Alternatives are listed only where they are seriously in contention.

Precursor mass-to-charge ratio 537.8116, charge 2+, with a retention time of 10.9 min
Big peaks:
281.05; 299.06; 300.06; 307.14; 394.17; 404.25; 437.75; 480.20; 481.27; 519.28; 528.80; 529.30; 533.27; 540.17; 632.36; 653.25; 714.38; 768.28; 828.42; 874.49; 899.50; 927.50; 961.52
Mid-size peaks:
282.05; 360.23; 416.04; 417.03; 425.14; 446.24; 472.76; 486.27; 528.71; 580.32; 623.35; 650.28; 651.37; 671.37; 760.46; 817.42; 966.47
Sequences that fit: {"LSNKIDSAVK": "almost certain, 99%"}
Modifications: none; Formula: C46H83N13O16; Calculated monoisotopic mass: 1073.6081 Da; Bonds covered: 6 of 9; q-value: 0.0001; Stretches of unproven order: S7-K10
Fragment annotation:
404.25	y4
519.28	y5
632.36	y6
760.46	y7
874.49	y8
437.75	y8++
961.52	y9
481.27	y9++
671.37	b6
472.76	y9-NH3++
528.80	parent-H2O++
529.30	parent-NH3++
Likely also present: ARPAPSASGGGGLSAAER, 3+, precursor 537.95. Ions: y4 446.24, y5 533.27, b6 580.32, y9 817.42, b12 966.47

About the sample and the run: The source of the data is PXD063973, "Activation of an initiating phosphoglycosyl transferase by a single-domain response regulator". The sample analysed here came from Myxococcus xanthus DK 1622. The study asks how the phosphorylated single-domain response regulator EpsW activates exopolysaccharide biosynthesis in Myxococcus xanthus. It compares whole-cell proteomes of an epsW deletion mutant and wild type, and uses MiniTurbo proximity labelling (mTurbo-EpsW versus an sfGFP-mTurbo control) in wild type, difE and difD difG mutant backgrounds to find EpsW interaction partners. Experimental condition: strain: DK1622 background; material: cells. Digestion of the proteins employed trypsin. Precursors were fragmented using HCD; instrument: Orbitrap Exploris 480.